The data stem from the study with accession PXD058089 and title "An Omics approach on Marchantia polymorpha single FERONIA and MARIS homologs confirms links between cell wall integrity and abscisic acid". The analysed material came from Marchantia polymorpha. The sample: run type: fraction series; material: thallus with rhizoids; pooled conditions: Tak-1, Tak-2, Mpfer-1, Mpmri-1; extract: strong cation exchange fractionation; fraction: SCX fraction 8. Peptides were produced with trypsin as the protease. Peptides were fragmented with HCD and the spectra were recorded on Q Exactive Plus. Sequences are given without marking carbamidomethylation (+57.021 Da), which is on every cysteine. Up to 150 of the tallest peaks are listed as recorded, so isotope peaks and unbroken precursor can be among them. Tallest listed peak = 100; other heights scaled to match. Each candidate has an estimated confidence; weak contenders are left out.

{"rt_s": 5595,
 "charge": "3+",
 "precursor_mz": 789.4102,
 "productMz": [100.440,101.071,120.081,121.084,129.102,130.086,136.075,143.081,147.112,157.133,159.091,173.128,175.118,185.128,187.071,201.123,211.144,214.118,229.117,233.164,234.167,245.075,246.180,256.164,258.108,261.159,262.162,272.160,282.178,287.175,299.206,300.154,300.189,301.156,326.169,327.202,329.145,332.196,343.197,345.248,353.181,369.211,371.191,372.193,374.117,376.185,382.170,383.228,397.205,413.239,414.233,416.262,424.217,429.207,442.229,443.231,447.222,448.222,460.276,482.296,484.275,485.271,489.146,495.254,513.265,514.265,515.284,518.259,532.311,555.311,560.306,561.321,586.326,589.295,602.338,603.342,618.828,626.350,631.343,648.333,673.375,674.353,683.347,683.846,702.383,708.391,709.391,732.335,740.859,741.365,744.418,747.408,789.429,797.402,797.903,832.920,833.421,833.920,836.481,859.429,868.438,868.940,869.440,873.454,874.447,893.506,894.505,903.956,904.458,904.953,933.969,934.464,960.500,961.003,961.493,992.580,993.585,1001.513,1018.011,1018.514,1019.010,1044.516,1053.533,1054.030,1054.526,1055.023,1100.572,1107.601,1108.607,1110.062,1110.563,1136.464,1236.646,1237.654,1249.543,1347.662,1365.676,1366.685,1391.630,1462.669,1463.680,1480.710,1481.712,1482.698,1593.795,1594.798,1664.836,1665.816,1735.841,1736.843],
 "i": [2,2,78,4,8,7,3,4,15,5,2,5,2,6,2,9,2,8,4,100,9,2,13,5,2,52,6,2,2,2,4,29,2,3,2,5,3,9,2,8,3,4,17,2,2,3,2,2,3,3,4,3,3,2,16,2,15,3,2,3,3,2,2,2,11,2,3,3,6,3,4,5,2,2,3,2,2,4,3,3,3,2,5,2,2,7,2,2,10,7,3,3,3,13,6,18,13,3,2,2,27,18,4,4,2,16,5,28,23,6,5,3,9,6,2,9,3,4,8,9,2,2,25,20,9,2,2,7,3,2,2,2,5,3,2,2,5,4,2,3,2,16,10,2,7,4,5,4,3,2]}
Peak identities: y(1) +K 147.112, y(2) +V 246.180, y(3) +V 345.248, y(3)++ 173.128, y(4) +D 460.276, y(5) +T 561.321, y(6) +F 708.391, y(7) +K 836.481, y(8) +G 893.506, y(9) +V 992.580, y(10) +D 1107.601, y(11) +E 1236.646, y(11)++ 618.828, y(12) +E 1365.676, y(12)++ 683.347, y(13) +D 1480.710, y(13)++ 740.859, y(14) +I 1593.795, y(14)++ 797.402, y(15) +A 1664.836, y(15)++ 832.920, y(16)++ +A 868.438, y(17)++ +A 903.956, y(18)++ +L 960.500, y(19)++ +D 1018.011, y(20)++ +A 1053.533, y(21)++ +L 1110.062, b(2) +FL 261.159, b(3) +A 332.196, b(4) +D 447.222, b(5) +L 560.306, b(6) +A 631.343, b(7) +A 702.383, y(1)-H2O 129.102, y(1)-NH3 130.086, y(5)-H2O++ 272.160, y(12)-H2O 1347.662, y(16)-H2O++ 859.429, y(20)-H2O++ 1044.516, b(4)-H2O 429.207, a(2) 233.164, a(5) 532.311, int(AA) 143.081, int(LA-CO) 157.133, int(LA) 185.128, int(AD) 187.071, int(DL-CO) 201.123, int(AAA) 214.118, int(DL) 229.117, int(DE) 245.075, int(LAA) 256.164, int(LAD) 300.154, int(LAAA) 327.202, int(ADLA) 371.191, int(DEE) 374.117, int(LADL) 413.239, int(DEED) 489.146, immonium F 120.081, immonium F isotope 121.084, a(2) isotope 234.167, b(2) isotope 262.162, int(LAD) isotope 301.156, int(ADLA) isotope 372.193, b(4) isotope 448.222, y(12)++ isotope 683.846, y(6) isotope 709.391, y(13)++ isotope 741.365, y(14)++ isotope 797.903, y(15)++ isotope 833.421, y(15)++ 2nd isotope 833.920, y(16)++ isotope 868.940, y(16)++ 2nd isotope 869.440, y(8) isotope 894.505, y(17)++ isotope 904.458, y(17)++ 2nd isotope 904.953, y(18)++ isotope 961.003, y(9) isotope 993.585, y(19)++ isotope 1018.514, y(19)++ 2nd isotope 1019.010, y(20)++ isotope 1054.030, y(20)++ 2nd isotope 1054.526, y(20)++ 3rd isotope 1055.023, y(10) isotope 1108.607, y(21)++ isotope 1110.563, y(11) isotope 1237.654, y(12) isotope 1366.685, y(13) isotope 1481.712, y(14) isotope 1594.798
Likeliest peptide: FLADLAAAIDEEDVGKFTDVVK
Confidence: almost certain, 99%
Next best: none
Modified residues: none; Explained intensity: 82%; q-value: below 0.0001; From protein: Uncharacterized protein (Mp_3g14330, A0AAF6B0P7); Residues: 234-255; Measured neutral mass: 2365.209 Da; Residues whose order the peaks leave open: none